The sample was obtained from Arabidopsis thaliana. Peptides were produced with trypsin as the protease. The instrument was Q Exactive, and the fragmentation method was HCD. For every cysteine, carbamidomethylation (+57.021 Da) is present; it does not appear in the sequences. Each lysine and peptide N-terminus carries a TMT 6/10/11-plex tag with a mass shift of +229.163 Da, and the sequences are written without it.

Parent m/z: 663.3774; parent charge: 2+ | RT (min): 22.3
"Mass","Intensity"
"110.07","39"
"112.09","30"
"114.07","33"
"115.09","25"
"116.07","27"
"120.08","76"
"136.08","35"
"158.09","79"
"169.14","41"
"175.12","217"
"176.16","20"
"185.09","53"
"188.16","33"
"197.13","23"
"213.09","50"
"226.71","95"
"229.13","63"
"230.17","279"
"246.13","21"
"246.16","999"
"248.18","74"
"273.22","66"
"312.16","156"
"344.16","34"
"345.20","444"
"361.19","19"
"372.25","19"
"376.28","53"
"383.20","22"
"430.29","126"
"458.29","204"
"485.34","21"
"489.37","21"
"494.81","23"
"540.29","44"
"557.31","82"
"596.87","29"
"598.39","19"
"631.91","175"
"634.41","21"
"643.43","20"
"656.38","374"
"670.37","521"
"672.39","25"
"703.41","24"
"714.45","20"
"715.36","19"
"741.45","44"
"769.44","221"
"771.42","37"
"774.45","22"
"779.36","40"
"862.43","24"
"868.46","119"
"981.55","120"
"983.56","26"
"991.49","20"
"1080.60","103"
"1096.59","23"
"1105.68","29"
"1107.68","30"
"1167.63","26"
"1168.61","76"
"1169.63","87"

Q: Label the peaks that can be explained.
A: imm. R-NH3 112.09, y1-NH3+ 158.09, int VP-CO 169.14, y1+ 175.12, int PD-CO 185.09, int VP 197.13, int PD 213.09, y2-NH3+ 229.13, tag ion 230.17, y2+ 246.16, int PDV 312.16, y3-NH3+ 344.16, b1+ 345.20, y3+ 361.19, int PVDA 383.20, a2+ 430.29, b2+ 458.29, y5-NH3+ 540.29, y5+ 557.31, y6+ 656.38, b4+ 670.37, a5+ 741.45, b5+ 769.44, y8+ 868.46, y9+ 981.55, b8+ 1080.60

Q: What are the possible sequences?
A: DLPDVPVDAR
Assignment confidence: secure

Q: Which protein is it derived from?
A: Small ribosomal subunit protein mS29 (At1g16870, A0A654EAI6), residues 415 to 424; number of other genes with the same peptide: 2.

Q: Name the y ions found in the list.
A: y1, y2, y3, y5, y6, y8 and y9.